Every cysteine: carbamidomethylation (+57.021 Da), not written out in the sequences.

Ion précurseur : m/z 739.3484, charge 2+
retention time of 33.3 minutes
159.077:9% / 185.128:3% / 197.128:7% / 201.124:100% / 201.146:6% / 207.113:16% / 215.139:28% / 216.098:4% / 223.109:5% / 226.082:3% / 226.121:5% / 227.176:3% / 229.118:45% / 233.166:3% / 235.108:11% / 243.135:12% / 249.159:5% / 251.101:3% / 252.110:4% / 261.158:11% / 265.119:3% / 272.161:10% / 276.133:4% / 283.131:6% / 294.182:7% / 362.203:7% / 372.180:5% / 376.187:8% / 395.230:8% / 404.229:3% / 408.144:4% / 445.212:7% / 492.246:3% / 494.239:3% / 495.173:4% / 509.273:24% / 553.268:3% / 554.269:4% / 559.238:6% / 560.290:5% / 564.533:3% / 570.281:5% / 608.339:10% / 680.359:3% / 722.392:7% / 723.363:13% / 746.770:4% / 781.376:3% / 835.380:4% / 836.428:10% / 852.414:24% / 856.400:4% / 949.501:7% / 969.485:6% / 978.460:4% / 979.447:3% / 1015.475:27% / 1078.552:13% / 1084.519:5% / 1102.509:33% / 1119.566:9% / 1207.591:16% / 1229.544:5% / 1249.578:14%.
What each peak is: y2 294.182, y3 395.230, y4 509.273, y5 608.339, y6 723.363, y7 852.414, y8 1015.475, y9 1102.509, y10 1249.578, b2 229.118, b3 376.187, y4-NH3 492.246, y7-NH3 835.380, b4-H2O 445.212, a2 201.124, int(FS-CO) 207.113, int(NT) 216.098, int(FS) 235.108, int(YED) 408.144, int(SYED) 495.173
Candidates, best first:
* DIFSYEDVNTFK: 99%
Molecular formula: C68H96N14O23 | Error: +3.4 ppm | Explained intensity: 57% | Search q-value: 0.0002
Likely also present: SALEELNNVFTNK, charge 2, m/z 739.88; its peaks: b2 159.077, y2 261.158, b3 272.161, y3 362.203, y7 836.428, y9 1078.552, y10 1207.591

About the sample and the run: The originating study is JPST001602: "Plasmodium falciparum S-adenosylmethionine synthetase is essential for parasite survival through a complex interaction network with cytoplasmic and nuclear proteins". Conditions of this sample: organism: Plasmodium falciparum; strain: NF54; extract: streptavidin pull-down of biotinylated proteins; method: nanoLC-MS/MS Orbitrap Exploris 480 DDA positive mode. Protein cleavage by trypsin. Peptide fragmentation: HCD.